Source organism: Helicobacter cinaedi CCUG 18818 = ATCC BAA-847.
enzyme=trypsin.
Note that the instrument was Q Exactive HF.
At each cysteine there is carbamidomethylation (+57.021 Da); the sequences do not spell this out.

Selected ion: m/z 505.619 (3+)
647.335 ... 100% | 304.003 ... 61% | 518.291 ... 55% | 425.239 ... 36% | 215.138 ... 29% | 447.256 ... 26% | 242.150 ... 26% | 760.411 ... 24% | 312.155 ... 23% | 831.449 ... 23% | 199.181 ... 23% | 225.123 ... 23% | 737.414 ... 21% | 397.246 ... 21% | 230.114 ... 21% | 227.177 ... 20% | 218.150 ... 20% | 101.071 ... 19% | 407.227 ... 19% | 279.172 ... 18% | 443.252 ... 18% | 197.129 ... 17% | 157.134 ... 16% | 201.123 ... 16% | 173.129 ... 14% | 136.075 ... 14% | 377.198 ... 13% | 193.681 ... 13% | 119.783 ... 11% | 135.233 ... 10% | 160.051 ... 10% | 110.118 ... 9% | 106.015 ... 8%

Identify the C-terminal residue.
Lysine, symbol K.

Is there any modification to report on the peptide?
Modifications to report: none.

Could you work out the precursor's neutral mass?
Applying (m/z − 1.00728) × 3 yields 1513.835 Da.

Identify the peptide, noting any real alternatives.
ELSILQAIEATQAK (0.99)

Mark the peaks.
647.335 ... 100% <y(6)> | 304.003 ... 61% <?> | 518.291 ... 55% <y(5)> | 425.239 ... 36% <b(4)-H2O> | 215.138 ... 29% <a(2)> | 447.256 ... 26% <y(4)> | 242.150 ... 26% <int LQ> | 760.411 ... 24% <y(7)> | 312.155 ... 23% <b(3)-H2O> | 831.449 ... 23% <y(8)> | 199.181 ... 23% <?> | 225.123 ... 23% <b(2)-H2O> | 737.414 ... 21% <b(7)-H2O> | 397.246 ... 21% <?> | 230.114 ... 21% <int TQ> | 227.177 ... 20% <?> | 218.150 ... 20% <y(2)> | 101.071 ... 19% <Q immonium> | 407.227 ... 19% <y(8)-H2O^2+> | 279.172 ... 18% <?> | 443.252 ... 18% <b(4)> | 197.129 ... 17% <?> | 157.134 ... 16% <?> | 201.123 ... 16% <y(2)-NH3> | 173.129 ... 14% <?> | 136.075 ... 14% <?> | 377.198 ... 13% <?> | 193.681 ... 13% <?> | 119.783 ... 11% <?> | 135.233 ... 10% <?> | 160.051 ... 10% <?> | 110.118 ... 9% <?> | 106.015 ... 8% <?>

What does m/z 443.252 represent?
m/z: 443.252 | Ion: b(4) | Description: the first 4 residues (ELSI), charge 1+